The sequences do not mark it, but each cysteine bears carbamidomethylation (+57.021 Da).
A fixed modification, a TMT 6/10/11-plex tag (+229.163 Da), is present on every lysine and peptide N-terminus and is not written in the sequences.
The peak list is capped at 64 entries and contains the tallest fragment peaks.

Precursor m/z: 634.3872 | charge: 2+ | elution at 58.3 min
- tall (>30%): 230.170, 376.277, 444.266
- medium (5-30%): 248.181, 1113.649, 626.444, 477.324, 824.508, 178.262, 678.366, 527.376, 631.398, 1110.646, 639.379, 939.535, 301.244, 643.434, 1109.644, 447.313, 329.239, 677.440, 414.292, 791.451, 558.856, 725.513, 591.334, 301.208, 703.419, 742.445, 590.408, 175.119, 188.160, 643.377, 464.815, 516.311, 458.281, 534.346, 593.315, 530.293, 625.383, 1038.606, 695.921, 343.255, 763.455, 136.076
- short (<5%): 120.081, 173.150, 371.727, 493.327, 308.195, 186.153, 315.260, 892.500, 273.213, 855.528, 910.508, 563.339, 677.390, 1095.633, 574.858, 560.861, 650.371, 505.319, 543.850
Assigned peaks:
376.28 y1 +K
477.32 y2 +T
590.41 y3 +I
677.44 y4 +S
824.51 y5 +F
939.54 y6 +D
329.24 b1 +V
444.27 b2 +D
591.33 b3 +F
678.37 b4 +S
791.45 b5 +I
892.50 b6 +T
301.24 a1
563.34 a3
650.37 a4
763.46 a5
625.38 precursor-H2O²⁺
120.08 imm F
230.17 cleaved tag
ID: VDFSITK
Posterior probability: 0.99
Chemical formula: C53[13C]8H100N10[15N]2O16; Precursor mass error: +0.7 ppm; Matched intensity: 46%; Backbone bonds with an ion: 6 of 6; Protein: Transformer-2 protein homolog beta (Tra2b, G3HKN2); Position in protein: 191-197; Organism: Cricetulus griseus; Precursor neutral mass: 1266.760 Da; Order not shown by the fragments: none

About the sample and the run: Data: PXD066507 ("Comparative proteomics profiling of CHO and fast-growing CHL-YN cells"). Sample source (organism): Cricetulus griseus. Conditions of this sample: tmt channels: CHO-K1-IgG cells, CHL-YN-IgG cells, lung tissue (triplicates); fraction: 24. Cleaved with trypsin. Instrument: Orbitrap Fusion Lumos; fragmentation: HCD.